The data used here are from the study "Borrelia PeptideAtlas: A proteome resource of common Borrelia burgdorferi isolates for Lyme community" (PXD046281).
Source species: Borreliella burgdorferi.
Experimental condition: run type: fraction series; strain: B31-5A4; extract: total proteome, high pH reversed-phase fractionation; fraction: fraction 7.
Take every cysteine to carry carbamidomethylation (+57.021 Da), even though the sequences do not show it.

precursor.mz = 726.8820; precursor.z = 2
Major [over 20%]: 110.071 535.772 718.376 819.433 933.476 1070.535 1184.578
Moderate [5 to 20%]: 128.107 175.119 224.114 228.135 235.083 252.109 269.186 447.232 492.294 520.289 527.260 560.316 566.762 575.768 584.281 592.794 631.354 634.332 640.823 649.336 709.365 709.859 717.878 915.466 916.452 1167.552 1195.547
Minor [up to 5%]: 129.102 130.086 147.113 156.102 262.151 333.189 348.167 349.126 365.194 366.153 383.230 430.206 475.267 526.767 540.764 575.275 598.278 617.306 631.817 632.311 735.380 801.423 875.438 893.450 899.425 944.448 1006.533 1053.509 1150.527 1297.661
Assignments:
175.119 → y(1)+ +R
262.151 → y(2)+ +S
333.189 → y(3)+ +A
447.232 → y(4)+ +N
560.316 → y(5)+ +I
631.354 → y(6)+ +A
819.433 → y(8)+ +TS
933.476 → y(9)+ +N
1070.535 → y(10)+ +H
535.772 → y(10)++
1184.578 → y(11)+ +N
592.794 → y(11)++
1297.661 → y(12)+ +I
649.336 → y(12)++
156.102 → b(1)+ +[+42.0106]-I
269.186 → b(2)+ +I
383.230 → b(3)+ +N
520.289 → b(4)+ +H
634.332 → b(5)+ +N
735.380 → b(6)+ +T
893.450 → b(8)+ +SA
1006.533 → b(9)+ +I
430.206 → y(4)-NH3+
801.423 → y(8)-H2O+
915.466 → y(9)-H2O+
916.452 → y(9)-NH3+
1053.509 → y(10)-NH3+
526.767 → y(10)-H2O++
527.260 → y(10)-NH3++
1167.552 → y(11)-NH3+
584.281 → y(11)-NH3++
640.823 → y(12)-NH3++
617.306 → b(5)-NH3+
875.438 → b(8)-H2O+
128.107 → a(1)+
492.294 → a(4)+
717.878 → p-H2O++
224.114 → int NH-CO
228.135 → int IN
252.109 → int NH
365.194 → int INH
366.153 → int NHN
110.071 → immonium H
Possible identities:
#1 [+42.0106]-IINHNTSAINASR	0.99
Modifications: acetylation on the N-terminus; Molecular formula: C60H101N21O21; Monoisotopic mass: 1451.7481 Da; Precursor error: +0.9 ppm; Share of listed intensity explained: 79%; Observed mass: 1451.749 Da; Stretches of unproven order: none